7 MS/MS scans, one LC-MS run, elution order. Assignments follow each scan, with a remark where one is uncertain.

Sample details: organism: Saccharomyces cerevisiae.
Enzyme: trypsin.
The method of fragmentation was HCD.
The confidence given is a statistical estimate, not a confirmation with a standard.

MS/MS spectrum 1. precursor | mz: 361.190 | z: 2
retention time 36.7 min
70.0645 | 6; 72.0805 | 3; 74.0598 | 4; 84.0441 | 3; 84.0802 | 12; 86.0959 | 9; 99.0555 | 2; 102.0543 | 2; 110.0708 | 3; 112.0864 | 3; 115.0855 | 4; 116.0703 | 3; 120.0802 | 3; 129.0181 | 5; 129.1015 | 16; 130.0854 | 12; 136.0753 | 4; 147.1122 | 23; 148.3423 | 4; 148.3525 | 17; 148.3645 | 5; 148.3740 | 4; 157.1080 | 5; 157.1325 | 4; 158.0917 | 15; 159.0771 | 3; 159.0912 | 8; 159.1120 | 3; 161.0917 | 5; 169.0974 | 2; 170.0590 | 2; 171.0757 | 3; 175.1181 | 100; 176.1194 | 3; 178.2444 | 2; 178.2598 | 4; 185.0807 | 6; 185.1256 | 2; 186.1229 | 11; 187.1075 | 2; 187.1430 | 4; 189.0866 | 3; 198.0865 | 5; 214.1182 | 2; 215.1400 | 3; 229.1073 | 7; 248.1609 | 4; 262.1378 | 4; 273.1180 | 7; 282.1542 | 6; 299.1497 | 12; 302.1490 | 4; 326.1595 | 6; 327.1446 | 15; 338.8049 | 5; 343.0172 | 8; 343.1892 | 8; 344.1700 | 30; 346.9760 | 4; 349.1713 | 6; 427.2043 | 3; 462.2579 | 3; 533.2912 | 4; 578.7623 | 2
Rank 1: TSALSDK
P(correct): 90%
Theoretical neutral mass: 720.3654 Da
Explained intensity: 22%
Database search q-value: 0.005
Neutral mass: 720.365 Da
Annotated peaks: 74.0598 a1; 84.0802 immonium K-17; 86.0959 immonium L/I; 129.1015 y1-18; 130.0854 y1-17; 147.1122 y1; 161.0917 a2; 171.0757 b2-18; 189.0866 b2; 262.1378 y2; 302.1490 y6-17^2; 349.1713 y3; 462.2579 y4; 533.2912 y5

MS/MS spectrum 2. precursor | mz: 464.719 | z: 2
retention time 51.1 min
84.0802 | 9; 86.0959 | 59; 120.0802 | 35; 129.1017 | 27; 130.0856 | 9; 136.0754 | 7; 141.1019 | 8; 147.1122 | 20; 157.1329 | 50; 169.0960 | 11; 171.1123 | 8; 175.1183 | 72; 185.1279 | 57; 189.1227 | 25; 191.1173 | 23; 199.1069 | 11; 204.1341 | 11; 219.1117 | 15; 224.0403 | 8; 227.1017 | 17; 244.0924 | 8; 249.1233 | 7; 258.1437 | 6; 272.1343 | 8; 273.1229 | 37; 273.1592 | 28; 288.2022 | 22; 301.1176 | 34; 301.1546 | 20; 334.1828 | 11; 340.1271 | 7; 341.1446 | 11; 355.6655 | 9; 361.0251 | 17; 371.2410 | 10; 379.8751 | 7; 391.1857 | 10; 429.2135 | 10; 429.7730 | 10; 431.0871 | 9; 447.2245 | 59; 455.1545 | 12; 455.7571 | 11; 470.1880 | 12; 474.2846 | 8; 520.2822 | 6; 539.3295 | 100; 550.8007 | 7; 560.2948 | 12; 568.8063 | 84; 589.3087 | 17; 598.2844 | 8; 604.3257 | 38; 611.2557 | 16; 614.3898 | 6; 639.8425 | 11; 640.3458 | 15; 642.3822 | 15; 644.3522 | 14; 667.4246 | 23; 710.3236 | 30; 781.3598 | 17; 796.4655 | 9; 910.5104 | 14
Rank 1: unassigned
Neutral mass: 927.423 Da

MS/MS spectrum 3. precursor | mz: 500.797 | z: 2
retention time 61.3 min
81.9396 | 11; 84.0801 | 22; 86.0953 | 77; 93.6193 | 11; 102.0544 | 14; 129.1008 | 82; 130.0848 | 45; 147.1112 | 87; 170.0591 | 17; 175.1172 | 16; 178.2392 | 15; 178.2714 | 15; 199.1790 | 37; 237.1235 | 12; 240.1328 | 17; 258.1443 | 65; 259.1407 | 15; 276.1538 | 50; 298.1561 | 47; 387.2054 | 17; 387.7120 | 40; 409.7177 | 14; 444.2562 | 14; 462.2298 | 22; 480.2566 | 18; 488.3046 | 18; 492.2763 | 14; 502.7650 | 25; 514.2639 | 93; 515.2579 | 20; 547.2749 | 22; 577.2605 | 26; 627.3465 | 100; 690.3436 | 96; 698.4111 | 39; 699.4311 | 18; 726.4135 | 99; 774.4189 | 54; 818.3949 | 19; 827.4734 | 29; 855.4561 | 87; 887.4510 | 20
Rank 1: unidentified
Neutral mass: 999.579 Da

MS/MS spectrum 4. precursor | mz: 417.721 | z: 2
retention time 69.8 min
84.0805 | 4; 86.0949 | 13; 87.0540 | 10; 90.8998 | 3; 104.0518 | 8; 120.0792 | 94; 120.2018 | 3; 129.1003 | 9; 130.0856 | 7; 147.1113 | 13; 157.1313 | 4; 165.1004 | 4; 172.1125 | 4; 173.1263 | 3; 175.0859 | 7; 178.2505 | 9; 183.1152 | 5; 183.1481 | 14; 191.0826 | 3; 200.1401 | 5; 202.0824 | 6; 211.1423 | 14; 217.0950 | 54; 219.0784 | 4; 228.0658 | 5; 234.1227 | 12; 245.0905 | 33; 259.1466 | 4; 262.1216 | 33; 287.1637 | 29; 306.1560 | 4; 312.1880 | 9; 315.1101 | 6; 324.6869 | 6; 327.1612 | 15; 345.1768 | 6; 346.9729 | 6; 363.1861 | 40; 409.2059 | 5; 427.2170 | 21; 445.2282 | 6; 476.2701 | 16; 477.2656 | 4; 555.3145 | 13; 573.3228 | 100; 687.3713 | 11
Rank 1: FNPLTDK
P(correct): 80%
Neutral mass: 833.427 Da
Annotated peaks: 84.0805 immonium K-17; 86.0949 immonium L/I; 87.0540 immonium N; 120.0792 immonium F; 129.1003 y1-18; 130.0856 y1-17; 147.1113 y1; 183.1481 internal-PL-28; 211.1423 internal-PL; 234.1227 a2; 245.0905 b2-17; 262.1216 b2; 287.1637 y5^2; 345.1768 y3-18; 363.1861 y3; 409.2059 prec-17^2; 427.2170 internal-PLTD; 476.2701 y4; 555.3145 y5-18; 573.3228 y5; 687.3713 y6

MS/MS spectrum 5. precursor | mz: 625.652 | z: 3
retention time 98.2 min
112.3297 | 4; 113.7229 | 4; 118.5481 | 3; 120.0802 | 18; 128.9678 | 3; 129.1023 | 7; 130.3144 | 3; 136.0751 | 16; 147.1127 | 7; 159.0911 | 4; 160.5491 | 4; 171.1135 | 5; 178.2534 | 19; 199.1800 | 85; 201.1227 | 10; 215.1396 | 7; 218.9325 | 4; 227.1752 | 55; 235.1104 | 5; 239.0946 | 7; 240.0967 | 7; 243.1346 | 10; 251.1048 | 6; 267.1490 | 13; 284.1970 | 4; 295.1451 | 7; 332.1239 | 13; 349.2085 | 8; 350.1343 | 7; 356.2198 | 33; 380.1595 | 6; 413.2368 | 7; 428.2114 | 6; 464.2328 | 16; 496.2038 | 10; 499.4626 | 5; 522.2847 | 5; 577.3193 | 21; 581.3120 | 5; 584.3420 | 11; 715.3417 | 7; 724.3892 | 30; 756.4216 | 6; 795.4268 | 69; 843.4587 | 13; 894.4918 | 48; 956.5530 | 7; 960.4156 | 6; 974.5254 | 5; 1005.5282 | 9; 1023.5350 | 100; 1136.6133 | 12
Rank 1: no reliable match
Neutral mass: 1873.934 Da

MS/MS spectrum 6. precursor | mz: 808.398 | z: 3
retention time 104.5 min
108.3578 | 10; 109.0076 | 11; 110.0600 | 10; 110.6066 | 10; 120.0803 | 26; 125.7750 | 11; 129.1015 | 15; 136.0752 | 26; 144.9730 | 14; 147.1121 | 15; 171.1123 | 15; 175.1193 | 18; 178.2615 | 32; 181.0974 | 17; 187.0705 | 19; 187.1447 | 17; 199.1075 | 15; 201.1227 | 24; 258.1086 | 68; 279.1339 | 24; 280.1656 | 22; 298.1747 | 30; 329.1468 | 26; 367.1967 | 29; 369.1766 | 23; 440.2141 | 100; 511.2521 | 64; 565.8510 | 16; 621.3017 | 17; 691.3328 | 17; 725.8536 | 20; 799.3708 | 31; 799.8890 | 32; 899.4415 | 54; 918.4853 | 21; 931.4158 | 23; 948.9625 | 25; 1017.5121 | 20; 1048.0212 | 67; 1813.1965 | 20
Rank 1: no confident match
Neutral mass: 2422.172 Da

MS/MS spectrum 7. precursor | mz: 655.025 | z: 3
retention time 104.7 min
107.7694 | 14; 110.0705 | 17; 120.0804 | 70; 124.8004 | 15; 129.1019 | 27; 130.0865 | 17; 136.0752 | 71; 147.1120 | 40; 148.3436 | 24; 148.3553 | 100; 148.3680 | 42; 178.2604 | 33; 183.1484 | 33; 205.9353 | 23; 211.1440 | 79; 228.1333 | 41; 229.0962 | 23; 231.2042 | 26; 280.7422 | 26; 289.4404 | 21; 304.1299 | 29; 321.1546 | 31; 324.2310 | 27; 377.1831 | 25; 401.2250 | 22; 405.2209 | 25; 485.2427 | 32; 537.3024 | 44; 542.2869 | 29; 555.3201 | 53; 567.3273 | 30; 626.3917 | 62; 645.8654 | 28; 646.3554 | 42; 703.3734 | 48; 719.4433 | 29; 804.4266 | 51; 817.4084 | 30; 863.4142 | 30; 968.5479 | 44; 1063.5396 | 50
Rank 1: unknown
Neutral mass: 1962.053 Da